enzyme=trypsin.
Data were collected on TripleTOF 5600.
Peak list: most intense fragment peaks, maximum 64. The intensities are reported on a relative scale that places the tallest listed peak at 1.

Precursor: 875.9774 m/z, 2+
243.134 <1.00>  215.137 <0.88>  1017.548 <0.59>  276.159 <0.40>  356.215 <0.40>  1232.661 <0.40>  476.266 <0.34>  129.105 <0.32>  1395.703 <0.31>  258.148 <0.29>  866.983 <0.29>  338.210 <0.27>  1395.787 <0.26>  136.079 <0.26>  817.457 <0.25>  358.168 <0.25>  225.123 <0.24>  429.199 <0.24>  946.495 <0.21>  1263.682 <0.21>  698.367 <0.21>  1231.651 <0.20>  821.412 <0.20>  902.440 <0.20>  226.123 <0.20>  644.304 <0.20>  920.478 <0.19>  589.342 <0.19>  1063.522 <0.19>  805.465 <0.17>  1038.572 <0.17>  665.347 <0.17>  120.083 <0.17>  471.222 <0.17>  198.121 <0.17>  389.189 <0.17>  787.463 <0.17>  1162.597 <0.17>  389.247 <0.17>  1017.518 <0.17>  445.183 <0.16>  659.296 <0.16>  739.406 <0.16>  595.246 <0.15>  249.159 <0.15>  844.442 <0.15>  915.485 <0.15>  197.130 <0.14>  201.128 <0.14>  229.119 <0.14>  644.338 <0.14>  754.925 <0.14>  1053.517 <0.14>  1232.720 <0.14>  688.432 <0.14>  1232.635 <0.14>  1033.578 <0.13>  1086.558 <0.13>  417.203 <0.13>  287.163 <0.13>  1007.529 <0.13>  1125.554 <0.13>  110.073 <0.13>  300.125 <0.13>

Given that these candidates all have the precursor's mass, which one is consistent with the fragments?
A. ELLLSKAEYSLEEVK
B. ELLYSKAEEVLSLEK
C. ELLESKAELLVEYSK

Choose B, ELLYSKAEEVLSLEK.

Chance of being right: 0.99
Assignments: a2 215.137, b2-H2O 225.123, internal-EV 229.119, b2 243.134, y2-H2O 258.148, y2 276.159, b3-H2O 338.210, b3 356.215, y3 389.247, internal-AEEV 429.199, y4 476.266, y6 688.432, y12^2 698.367, y13^2 754.925, y7 817.457, parent-H2O^2 866.983, y8 946.495, y9 1017.548, b9 1063.522, b10 1162.597, y11 1232.661